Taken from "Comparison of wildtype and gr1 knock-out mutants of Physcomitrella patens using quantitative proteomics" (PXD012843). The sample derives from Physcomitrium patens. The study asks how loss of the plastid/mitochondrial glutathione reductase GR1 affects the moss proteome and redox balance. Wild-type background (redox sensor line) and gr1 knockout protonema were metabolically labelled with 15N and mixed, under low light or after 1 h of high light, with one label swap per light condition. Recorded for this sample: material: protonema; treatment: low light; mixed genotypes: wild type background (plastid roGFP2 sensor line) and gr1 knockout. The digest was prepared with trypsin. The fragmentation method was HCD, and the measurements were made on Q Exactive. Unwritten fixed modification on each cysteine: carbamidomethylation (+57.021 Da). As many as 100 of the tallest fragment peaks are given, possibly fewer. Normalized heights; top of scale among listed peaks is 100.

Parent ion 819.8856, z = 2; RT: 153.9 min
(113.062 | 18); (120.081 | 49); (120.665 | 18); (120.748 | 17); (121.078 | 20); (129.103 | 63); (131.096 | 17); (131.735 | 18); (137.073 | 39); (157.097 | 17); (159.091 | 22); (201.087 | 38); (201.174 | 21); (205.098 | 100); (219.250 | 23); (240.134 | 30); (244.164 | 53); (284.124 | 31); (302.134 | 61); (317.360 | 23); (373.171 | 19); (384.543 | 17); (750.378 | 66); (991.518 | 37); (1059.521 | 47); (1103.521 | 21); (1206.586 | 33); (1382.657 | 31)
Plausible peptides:
- AETMFSELIEEDPK (confidence 90%)
Mass error: +4.4 ppm
Bonds covered: 5 of 13
Observed mass: 1637.757 Da
Peak assignments: 120.081 [imm(F)] | 129.103 [y1-18] | 201.087 [b2] | 244.164 [y2] | 284.124 [b3-18] | 302.134 [b3] | 1059.521 [y9] | 1206.586 [y10]
Probably co-isolated: EKDFEQIADFLER (2+), giving 373.171 [b3] | 750.378 [y6] | 991.518 [y8] | 1382.657 [y11]